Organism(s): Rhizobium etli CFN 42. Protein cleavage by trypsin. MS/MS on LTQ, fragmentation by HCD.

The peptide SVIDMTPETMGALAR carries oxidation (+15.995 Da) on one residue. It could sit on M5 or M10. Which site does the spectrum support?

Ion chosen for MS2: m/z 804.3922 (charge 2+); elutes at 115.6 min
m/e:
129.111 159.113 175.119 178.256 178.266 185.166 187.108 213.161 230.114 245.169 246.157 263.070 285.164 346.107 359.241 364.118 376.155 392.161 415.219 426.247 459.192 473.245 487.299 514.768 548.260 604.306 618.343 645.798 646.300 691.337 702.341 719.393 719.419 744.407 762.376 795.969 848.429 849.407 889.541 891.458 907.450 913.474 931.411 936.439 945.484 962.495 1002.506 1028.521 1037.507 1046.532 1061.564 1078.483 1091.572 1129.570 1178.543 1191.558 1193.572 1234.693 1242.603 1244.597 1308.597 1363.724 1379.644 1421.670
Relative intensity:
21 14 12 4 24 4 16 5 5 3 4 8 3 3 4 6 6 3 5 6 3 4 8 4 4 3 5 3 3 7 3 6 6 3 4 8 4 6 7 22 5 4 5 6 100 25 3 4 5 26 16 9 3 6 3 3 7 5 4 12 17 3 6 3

The location is M5: SVIDM(+15.99)TPETMGALAR. Supporting ion data: y7 at 719.393, y9 at 945.484 and y10 at 1046.532. Fit: M5, not M10.

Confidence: 99%
Fragment annotation: {"a2": 159.113, "y1": 175.119, "VI-CO internal": 185.166, "b2": 187.108, "VI internal": 213.161, "y2": 246.157, "DM(+15.99) internal": 263.070, "DM(+15.99)T-H2O internal": 346.107, "y3": 359.241, "DM(+15.99)T internal": 364.118, "IDM(+15.99) internal": 376.155, "b4": 415.219, "PETM internal": 459.192, "y9++": 473.245, "y5": 487.299, "y10-H2O++": 514.768, "y6": 618.343, "y12-H2O++": 645.798, "y12-H2O++ M+1": 646.300, "y13-H2O++": 702.341, "y7": 719.393, "y8": 848.429, "y9": 945.484, "y10-H2O": 1028.521, "y10": 1046.532, "y11-CH4SO": 1129.570, "y11": 1193.572, "y12-CH4SO": 1244.597, "y12": 1308.597, "y13": 1421.670}